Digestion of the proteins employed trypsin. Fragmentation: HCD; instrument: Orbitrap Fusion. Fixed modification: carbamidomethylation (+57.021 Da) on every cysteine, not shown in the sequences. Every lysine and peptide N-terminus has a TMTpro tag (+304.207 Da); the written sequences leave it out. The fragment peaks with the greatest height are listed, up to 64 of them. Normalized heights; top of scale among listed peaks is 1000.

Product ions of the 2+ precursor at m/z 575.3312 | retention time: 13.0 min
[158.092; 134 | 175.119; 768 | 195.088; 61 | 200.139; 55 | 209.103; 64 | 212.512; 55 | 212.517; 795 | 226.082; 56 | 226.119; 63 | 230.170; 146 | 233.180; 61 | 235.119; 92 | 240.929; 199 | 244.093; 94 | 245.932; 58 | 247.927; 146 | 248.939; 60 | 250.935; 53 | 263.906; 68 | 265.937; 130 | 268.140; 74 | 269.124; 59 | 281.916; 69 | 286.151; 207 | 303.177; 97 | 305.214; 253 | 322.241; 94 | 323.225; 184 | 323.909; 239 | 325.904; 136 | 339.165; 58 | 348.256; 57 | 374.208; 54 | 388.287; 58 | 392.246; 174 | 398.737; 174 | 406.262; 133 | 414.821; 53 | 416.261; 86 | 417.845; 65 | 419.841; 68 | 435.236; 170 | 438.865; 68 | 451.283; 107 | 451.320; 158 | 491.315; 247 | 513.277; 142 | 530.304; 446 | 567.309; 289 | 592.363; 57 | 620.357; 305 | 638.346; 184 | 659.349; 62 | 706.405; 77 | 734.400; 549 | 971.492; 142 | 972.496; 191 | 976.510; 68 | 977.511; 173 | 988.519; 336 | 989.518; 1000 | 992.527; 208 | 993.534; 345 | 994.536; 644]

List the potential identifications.
SVDQLQR
Probability correct: 90%
Close rivals: none found

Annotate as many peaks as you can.
158.09  y1-17
175.12  y1
286.15  y2-17
303.18  y2
305.21  tag ion
392.25  b1
416.26  y3
491.32  b2
659.35  y5
706.41  a4
734.40  b4

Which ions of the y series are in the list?
y1, y2, y3 and y5.

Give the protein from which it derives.
55 kDa erythrocyte membrane protein (Mpp1, Q6F6B2), residues 130 to 136.